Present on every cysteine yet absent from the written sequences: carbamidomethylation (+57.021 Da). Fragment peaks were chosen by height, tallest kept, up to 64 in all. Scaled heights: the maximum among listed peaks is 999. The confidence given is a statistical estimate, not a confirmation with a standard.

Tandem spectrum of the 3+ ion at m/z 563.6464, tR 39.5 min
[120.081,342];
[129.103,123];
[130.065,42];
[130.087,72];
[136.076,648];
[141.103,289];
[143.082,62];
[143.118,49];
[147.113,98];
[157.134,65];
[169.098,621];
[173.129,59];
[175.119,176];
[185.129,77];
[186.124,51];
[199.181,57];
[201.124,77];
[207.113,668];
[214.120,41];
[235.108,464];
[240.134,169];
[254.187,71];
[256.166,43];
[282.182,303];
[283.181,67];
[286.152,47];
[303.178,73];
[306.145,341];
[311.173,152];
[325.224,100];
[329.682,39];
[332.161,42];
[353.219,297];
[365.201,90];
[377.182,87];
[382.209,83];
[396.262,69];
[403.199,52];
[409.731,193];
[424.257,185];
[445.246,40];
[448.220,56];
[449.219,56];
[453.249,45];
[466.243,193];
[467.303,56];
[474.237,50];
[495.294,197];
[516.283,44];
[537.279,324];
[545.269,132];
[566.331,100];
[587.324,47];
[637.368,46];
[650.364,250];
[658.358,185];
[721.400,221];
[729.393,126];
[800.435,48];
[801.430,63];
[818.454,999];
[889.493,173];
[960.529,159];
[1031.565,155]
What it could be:
1. AYAAPAIAAAPALAYGAR [0.99]
Formula: C78H121N21O21
Calculated monoisotopic mass: 1687.9046 Da
Explained intensity: 82%
Cleavages seen: 15 of 17
Residues whose order the peaks leave open: A1-Y2, G16-A17
Ion assignments:
m/z 136.076: immonium Y
m/z 141.103: internal AP-CO
m/z 143.082: internal AA
m/z 157.134: internal AI-CO
m/z 169.098: internal AP
m/z 175.119: y1
m/z 185.129: internal AI
m/z 207.113: a2
m/z 214.120: internal AAA
m/z 235.108: b2
m/z 240.134: internal AAP
m/z 256.166: internal AIA
m/z 282.182: internal PAI
m/z 286.152: y3-NH3
m/z 303.178: y3
m/z 306.145: b3
m/z 311.173: internal AAPA
m/z 353.219: internal APAI
m/z 377.182: b4
m/z 403.199: internal YAAP
m/z 409.731: y8²⁺
m/z 424.257: internal PAIAA
m/z 445.246: y9²⁺
m/z 449.219: y4-NH3
m/z 466.243: y4
m/z 474.237: b5
m/z 495.294: internal PAIAAA
m/z 516.283: y11²⁺
m/z 537.279: y5
m/z 545.269: b6
m/z 650.364: y6
m/z 658.358: b7
m/z 721.400: y7
m/z 729.393: b8
m/z 800.435: b9
m/z 801.430: y8-NH3
m/z 818.454: y8
m/z 889.493: y9
m/z 960.529: y10
m/z 1031.565: y11

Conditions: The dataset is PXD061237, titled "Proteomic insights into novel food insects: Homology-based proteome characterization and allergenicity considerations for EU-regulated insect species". Recorded for this sample: material: dried whole insect powder. Peptides were generated by digestion with trypsin. What were the spectra measured on? Q Exactive HF.